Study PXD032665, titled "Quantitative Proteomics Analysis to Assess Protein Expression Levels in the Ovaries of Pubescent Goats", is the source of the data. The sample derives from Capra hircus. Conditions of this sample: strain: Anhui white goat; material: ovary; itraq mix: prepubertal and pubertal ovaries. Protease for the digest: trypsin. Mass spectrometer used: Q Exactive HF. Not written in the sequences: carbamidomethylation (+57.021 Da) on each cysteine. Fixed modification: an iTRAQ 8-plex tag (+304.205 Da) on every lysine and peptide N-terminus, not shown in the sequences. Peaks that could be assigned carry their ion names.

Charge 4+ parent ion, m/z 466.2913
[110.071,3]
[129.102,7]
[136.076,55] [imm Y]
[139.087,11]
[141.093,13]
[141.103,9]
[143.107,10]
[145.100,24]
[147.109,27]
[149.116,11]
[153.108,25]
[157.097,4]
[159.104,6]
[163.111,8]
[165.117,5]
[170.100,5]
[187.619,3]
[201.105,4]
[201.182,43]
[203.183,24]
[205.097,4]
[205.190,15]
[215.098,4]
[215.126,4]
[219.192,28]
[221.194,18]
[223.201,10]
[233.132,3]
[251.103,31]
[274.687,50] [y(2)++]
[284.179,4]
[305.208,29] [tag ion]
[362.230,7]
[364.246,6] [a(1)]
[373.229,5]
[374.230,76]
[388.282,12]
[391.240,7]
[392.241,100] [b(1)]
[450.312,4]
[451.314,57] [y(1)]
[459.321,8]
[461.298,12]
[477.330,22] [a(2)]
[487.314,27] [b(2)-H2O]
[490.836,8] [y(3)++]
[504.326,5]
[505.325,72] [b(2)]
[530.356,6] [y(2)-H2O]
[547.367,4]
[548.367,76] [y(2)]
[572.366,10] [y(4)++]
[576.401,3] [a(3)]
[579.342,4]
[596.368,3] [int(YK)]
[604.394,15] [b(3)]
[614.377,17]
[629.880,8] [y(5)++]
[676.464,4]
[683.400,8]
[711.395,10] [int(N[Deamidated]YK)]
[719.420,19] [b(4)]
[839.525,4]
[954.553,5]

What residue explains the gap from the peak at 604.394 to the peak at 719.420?
It works out to 115.026, which fits asparagine (N) with deamidation (residue mass 115.027).

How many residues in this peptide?
Residues: 8.

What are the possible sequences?
SIVN[Deamidated]YKPK (99%)

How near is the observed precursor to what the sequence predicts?
From the calculated m/z, 466.2933, an error of -4.3 ppm follows.

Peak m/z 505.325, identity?
m/z: 505.325 | Ion: b(2) | Description: the first 2 residues (SI), charge 1+

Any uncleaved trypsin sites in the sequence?
No, none.